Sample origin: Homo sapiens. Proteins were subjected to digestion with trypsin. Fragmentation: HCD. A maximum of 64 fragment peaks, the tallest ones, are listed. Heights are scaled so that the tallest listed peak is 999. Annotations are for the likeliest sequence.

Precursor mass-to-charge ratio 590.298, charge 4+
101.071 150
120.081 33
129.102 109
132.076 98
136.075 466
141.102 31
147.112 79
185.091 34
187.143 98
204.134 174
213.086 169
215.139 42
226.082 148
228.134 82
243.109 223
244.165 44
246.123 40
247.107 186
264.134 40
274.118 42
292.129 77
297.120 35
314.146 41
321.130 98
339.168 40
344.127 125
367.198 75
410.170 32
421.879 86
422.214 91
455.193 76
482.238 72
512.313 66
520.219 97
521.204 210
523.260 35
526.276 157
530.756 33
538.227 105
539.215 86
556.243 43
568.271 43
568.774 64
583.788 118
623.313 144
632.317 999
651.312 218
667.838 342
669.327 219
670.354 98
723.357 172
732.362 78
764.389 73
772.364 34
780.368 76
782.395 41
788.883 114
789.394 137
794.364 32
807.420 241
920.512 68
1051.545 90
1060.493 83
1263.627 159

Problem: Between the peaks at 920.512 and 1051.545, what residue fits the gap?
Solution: The two peaks differ by 131.033; this matches methionine (M), residue mass 131.040.

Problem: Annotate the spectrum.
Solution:
y1+ +K 147.112
y2+ +G 204.134
y3+ +Y 367.198
y5+ +RF 670.354
y6+ +H 807.420
y7+ +L 920.512
y8+ +M 1051.545
y8++ 526.276
y9++ +D 583.788
y10+ +P 1263.627
y10++ 632.317
y10+++ 421.879
y11++ +A 667.838
y13++ +NQ 788.883
b2+ +QY 292.129
b3+ +Y 455.193
b4+ +T 556.243
b5+ +L 669.327
b6+ +L 782.395
y1-H2O+ 129.102
y10-H2O++ 623.313
y12-NH3++ 723.357
y13-NH3++ 780.368
b2-H2O+ 274.118
b4-H2O+ 538.227
b4-NH3+ 539.215
b5-H2O+ 651.312
b6-H2O+ 764.389
a1+ 101.071
a2+ 264.134
int(PD-CO) 185.091
int(TL-CO) 187.143
int(PD) 213.086
int(TL) 215.139
int(LN) 228.134
int(NQ) 243.109
int(NQA) 314.146
int(PDM) 344.127
Imm-F 120.081
Imm-Y 136.075
y10+++ iso1 422.214

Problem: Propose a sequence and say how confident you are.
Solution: QYYTLLNQAPDMLHRFYGK, probability 99%

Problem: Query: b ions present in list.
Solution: b2, b3, b4, b5 and b6.

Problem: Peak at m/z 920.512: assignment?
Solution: Ion: y7+. m/z: 920.512. Corresponds to the last 7 residues (LHRFYGK), charge 1+.

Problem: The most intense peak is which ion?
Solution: What appears at m/z 632.317 is y10++, namely the last 10 residues (PDMLHRFYGK), charge 2+.

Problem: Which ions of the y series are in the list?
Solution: y1, y2, y3, y5, y6, y7, y8, y9, y10, y11 and y13.